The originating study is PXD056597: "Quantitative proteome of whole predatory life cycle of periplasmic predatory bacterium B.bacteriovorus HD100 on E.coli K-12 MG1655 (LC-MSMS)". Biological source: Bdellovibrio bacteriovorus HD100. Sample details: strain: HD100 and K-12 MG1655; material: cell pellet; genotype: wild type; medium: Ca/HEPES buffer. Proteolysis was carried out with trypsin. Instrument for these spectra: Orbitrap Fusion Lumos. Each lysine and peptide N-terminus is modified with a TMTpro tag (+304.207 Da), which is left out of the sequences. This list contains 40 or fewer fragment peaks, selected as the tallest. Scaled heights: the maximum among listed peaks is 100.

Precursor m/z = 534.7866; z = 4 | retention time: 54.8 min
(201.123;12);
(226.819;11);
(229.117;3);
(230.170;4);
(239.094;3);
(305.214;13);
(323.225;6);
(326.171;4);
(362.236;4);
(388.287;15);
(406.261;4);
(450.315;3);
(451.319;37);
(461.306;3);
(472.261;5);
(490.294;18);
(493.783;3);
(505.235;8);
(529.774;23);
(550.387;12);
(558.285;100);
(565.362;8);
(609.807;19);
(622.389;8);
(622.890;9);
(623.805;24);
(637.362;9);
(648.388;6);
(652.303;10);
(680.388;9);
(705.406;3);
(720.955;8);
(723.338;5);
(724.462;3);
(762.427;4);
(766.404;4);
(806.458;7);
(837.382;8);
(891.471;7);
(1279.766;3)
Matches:
1. TEIGTHDGMPLDNK [99%]
Theoretical neutral mass: 2135.1178 Da
Explained intensity: 58%
Bond coverage: 11 of 13
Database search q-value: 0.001
From protein: NADH dehydrogenase I chain G (nuoG, Q6MIR8)
Position in protein: 153-166
Precursor neutral mass: 2135.117 Da
Residues the ladder does not order: E2-I3, P10-L11
Fragment annotation: int LD-CO = 201.123, int LD = 229.117, tag ion = 305.214, int PLD = 326.171, b1 = 406.261, y1 = 451.319, b6^2 = 472.261, b7^2 = 529.774, b8^2 = 558.285, y2 = 565.362, b9^2 = 623.805, b3 = 648.388, y3 = 680.388, b4 = 705.406, b5 = 806.458